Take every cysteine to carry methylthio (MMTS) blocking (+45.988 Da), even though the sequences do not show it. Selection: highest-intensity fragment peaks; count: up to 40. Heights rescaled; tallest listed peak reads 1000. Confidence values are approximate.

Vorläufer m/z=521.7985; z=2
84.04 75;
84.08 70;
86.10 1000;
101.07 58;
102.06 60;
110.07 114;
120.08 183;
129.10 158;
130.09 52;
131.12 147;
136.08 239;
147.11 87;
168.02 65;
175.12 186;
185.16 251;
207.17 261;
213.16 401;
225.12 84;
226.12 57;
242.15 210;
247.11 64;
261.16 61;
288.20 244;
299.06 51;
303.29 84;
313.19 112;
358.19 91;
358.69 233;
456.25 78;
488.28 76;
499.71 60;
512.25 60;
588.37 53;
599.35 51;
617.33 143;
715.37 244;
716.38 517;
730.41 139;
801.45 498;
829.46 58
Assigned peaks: immonium E-H2O (84.04), immonium L/I (86.10), immonium Q (101.07), immonium E (102.06), y1 (175.12), b2-NH3 (225.12), b2 (242.15), y2 (288.20), b3 (313.19), y8-H2O 2+ (456.25), y4 (488.28), y5 (617.33), y6 (730.41), y7 (801.45)
Possible peptides:
1) IQALEAELR (confidence 99%)
Chemical formula: C45H79N13O15 | Calculated mass: 1041.5819 Da | Protein match: Kinesin-like protein KIF14 (Kif14, L0N7N1) | Organism: Mus musculus | Stretches of unproven order: I1-Q2, A6-E7

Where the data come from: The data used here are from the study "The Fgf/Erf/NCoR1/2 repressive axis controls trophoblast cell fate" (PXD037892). In terms of species, the sample is from Mus musculus. Sample conditions: strain: TSGFP trophoblast stem cell line; material: trophoblast stem cells; genotype: Tbl1x-3xFlag overexpression; treatment: PD0325901; dose: 3 µM; extract: anti-FLAG co-immunoprecipitation of nuclear extract, on-bead digest; method: Q Exactive HF. The sample was digested using trypsin. Acquired with HCD fragmentation.